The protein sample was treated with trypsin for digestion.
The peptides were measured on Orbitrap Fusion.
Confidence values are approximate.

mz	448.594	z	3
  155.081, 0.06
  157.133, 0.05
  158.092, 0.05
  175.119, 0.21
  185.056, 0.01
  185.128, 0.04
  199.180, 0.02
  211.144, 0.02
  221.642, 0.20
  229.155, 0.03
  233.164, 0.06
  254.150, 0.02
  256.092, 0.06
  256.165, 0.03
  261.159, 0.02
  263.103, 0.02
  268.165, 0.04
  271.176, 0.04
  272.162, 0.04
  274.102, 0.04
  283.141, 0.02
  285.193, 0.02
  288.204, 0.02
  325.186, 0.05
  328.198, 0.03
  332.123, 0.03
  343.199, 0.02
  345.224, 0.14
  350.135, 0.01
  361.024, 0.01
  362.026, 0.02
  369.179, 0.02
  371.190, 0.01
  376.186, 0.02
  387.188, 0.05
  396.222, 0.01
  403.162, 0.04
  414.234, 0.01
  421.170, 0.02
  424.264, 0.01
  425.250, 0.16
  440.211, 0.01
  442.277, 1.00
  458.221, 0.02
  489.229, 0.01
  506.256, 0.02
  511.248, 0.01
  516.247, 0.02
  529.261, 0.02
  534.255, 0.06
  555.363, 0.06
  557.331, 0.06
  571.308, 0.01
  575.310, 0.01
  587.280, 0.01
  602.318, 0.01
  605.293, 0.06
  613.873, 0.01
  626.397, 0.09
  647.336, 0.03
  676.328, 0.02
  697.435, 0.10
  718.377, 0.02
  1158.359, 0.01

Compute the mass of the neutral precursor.
1342.760 Da, the result of (m/z minus 1.00728) times 3.

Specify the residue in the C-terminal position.
R, that is, arginine.

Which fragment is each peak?
y1+ at 175.12; y2+ at 288.20; y3+ at 345.22; y4+ at 442.28; y4++ at 221.64; y5+ at 555.36; y6+ at 626.40; y7+ at 697.44; b2+ at 261.16; b3+ at 376.19; b5+ at 534.26; b6+ at 647.34; b7+ at 718.38; y1-NH3+ at 158.09; y2-NH3+ at 271.18; y3-NH3+ at 328.20; y4-H2O+ at 424.26; y4-NH3+ at 425.25; b5-H2O+ at 516.25; a2+ at 233.16; int(PG) at 155.08; int(AI-CO) at 157.13; int(AI) at 185.13; int(IP) at 211.14; int(SAI-H2O) at 254.15; int(DSA-H2O) at 256.09; int(AIA) at 256.17; int(FD) at 263.10; int(IPG) at 268.17; int(SAI) at 272.16; int(DSA) at 274.10; int(FDS-H2O) at 332.12; int(SAIA) at 343.20; int(FDS) at 350.14; int(DSAI) at 387.19; int(FDSA) at 421.17

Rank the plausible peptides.
LFDSAIAAIPGLR
ID confidence: 99%
Lower-ranked matches: -

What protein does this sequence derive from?
cysteine-S-conjugate beta-lyase (SPO3220, Q5LNI4, Ruegeria pomeroyi), residues 302 to 314.

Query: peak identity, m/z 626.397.
m/z 626.397 = y6+; the last 6 residues (AIPGLR), charge 1+.